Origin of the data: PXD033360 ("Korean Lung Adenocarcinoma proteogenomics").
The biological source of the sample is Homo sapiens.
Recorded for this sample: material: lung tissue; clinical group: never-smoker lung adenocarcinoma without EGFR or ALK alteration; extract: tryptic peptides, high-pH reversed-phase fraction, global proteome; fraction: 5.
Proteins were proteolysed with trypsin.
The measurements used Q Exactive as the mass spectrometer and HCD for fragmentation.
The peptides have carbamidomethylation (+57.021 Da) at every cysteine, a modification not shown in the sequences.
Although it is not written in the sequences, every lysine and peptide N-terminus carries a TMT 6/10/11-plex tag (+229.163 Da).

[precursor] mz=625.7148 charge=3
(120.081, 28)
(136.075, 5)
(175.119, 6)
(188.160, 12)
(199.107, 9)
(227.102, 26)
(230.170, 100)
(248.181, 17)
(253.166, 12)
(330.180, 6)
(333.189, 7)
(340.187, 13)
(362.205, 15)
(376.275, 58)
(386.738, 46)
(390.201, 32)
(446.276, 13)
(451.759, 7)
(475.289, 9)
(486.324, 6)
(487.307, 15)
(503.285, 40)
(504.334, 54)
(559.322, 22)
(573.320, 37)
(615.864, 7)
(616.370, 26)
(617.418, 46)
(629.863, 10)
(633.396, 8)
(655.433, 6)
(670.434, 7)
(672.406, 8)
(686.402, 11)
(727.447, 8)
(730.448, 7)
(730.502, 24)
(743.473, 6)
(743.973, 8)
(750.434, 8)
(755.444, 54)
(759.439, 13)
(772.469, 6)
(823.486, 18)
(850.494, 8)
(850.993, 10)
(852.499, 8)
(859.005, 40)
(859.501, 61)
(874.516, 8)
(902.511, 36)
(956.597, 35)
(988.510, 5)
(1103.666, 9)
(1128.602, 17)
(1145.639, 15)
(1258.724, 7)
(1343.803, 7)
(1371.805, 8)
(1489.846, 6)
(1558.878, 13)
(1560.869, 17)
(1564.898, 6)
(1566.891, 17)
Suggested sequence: CILRFPEILQK
Estimated confidence: 0.99
Matched intensity: 68%
Cleavages seen: 9 of 10
Source protein: Arginine--tRNA ligase, cytoplasmic (RARS1, P54136)
Residues: 577-587
Neutral mass: 1874.123 Da
Order not shown by the fragments: P6-E7
Matched peaks:
  120.08 immonium F
  199.11 internal-PE-CO
  227.10 internal-PE
  230.17 tag ion
  340.19 internal-PEI
  362.21 a1
  376.28 y1
  386.74 b4(2+)
  390.20 b1
  451.76 b5-NH3(2+)
  475.29 a2
  486.32 y2-H2O
  487.31 y2-NH3
  503.29 b2
  504.33 y2
  573.32 b7(2+)
  616.37 b3
  617.42 y3
  629.86 b8(2+)
  686.40 b9(2+)
  730.50 y4
  743.47 y10(2+)
  743.97 y10(2+)+i
  750.43 b10(2+)
  755.44 b4-NH3
  772.47 b4
  902.51 b5-NH3
  956.60 y6
  1103.67 y7
  1128.60 b7-NH3
  1145.64 b7
  1258.72 b8
  1343.80 a9
  1371.81 b9